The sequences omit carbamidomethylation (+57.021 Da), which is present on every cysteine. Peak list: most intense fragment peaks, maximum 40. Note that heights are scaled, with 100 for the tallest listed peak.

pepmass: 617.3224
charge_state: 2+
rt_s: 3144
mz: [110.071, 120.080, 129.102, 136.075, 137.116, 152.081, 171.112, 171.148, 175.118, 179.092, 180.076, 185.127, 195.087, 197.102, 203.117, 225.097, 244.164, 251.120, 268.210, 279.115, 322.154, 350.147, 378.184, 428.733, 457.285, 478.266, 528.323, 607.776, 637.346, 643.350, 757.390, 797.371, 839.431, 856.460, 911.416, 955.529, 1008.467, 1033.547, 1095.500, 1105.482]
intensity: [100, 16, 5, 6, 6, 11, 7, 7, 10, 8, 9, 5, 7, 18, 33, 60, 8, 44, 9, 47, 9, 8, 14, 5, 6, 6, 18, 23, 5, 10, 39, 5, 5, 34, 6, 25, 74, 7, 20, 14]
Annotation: 244.164: y_2 +PK; 457.285: y_4 +GR; 528.323: y_5 +A; 643.350: y_6 +D; 757.390: y_7 +N; 856.460: y_8 +V; 428.733: y_8++; 955.529: y_9 +V; 478.266: y_9++; 279.115: b_2 +FM; 378.184: b_3 +V; 129.102: y_1-H2O; 839.431: y_8-NH3; 251.120: a_2; 120.080: imm(F)
First choice: FMVVNDAGRPK, probability 99%
Molecular formula: C54H88N16O15S; Calculated mass: 1232.6336 Da; Explained intensity: 38%; Backbone bonds with an ion: 7 of 10; Protein match: Heat shock cognate 71 kDa protein (HSPA8, P11142); Residues: 92-102; Order not shown by the fragments: F1-M2, G8-R9, P10-K11

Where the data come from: The sample was sourced from Homo sapiens. The sample: material: cultured cells; method: SILAC triplex (light, medium, heavy), Q Exactive HCD DDA; mixed cell types: embryonic stem cells, embryonic stem cell-derived MSC, bone marrow-derived MSC; extract: cytosolic protein fraction; fraction: 12. The data were collected using HCD fragmentation.